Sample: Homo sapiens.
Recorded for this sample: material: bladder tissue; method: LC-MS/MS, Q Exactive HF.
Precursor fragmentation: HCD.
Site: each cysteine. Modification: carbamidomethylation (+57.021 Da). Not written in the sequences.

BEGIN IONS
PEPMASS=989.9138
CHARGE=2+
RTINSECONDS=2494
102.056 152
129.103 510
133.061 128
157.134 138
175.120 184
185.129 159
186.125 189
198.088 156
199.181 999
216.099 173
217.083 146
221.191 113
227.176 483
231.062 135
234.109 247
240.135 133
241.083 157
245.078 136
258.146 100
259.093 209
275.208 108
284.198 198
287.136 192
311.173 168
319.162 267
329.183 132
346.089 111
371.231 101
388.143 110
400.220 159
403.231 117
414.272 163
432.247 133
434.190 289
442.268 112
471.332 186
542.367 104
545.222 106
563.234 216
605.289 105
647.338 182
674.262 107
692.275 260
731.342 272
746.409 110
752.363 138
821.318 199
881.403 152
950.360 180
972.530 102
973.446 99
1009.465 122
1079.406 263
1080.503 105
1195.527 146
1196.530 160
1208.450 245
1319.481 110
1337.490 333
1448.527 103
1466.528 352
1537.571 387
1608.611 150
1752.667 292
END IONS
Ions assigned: 102.056 immonium E | 186.125 internal GK | 198.088 internal GSA-H2O | 199.181 a2 | 216.099 internal GSA | 217.083 internal ED-CO | 227.176 b2 | 240.135 internal LGS-H2O | 241.083 internal EE-H2O | 245.078 internal ED | 258.146 internal LGS | 259.093 internal EE | 284.198 b3 | 287.136 internal GSAA | 319.162 y3 | 329.183 internal LGSA | 371.231 b4 | 414.272 a5 | 434.190 y4 | 442.268 b5 | 545.222 y5-H2O | 563.234 y5 | 674.262 y6-H2O | 692.275 y6 | 821.318 y7 | 950.360 y8 | 1079.406 y9 | 1208.450 y10 | 1319.481 y11-H2O | 1337.490 y11 | 1448.527 y12-H2O | 1466.528 y12 | 1537.571 y13 | 1608.611 y14 | 1752.667 y16
Call: LLGSAAEEEEEEEEDGKD (confident)
Mods: none
Formula: C79H123N19O40
Calculated mass: 1977.8175 Da
Explained intensity: 63%
Bond coverage: 14 of 17
From protein: Nucleolar protein 9 (NOP9, Q86U38)
Measured neutral mass: 1977.813 Da
Residues the ladder does not order: G16-D18